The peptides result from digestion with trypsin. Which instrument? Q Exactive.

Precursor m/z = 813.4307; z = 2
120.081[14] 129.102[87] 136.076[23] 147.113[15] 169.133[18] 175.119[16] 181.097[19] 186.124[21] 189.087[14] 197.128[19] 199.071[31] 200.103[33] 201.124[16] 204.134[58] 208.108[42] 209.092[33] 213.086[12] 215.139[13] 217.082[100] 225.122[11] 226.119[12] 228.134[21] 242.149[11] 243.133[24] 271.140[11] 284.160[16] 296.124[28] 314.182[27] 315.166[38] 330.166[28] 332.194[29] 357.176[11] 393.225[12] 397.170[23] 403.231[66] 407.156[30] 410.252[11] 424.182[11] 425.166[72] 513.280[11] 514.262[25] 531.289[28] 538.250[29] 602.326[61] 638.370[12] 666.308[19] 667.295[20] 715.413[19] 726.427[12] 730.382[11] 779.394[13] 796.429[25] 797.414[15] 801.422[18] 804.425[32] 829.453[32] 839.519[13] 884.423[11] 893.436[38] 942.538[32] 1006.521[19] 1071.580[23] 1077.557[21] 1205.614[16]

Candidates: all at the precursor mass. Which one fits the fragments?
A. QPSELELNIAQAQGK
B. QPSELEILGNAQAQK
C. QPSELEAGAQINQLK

Answer A: QPSELELNIAQAQGK. The counts of b and y ions that match are 11 for A, 6 for B and 4 for C.

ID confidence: very strong
Marked peaks:
129.102  y1-H2O
147.113  y1
186.124  y2-H2O
189.087  int SE-CO
199.071  int SE-H2O
200.103  int AQ
204.134  y2
208.108  b2-H2O
209.092  b2-NH3
215.139  int EL-CO
217.082  int SE
225.122  int EL-H2O
226.119  b2
228.134  int LN
243.133  int EL
271.140  int AQA
296.124  b3-NH3
314.182  y3-H2O
315.166  y3-NH3
330.166  int SEL
332.194  y3
357.176  int ELN
403.231  y4
424.182  b4-H2O
425.166  b4-NH3
514.262  y5-NH3
531.289  y5
538.250  b5-NH3
602.326  y6
666.308  b6-H2O
667.295  b6-NH3
715.413  y7
779.394  b7-H2O
804.425  precursor-H2O++
829.453  y8
893.436  b8-H2O
942.538  y9
1006.521  b9-H2O
1071.580  y10
1077.557  b10-H2O
1205.614  b11-H2O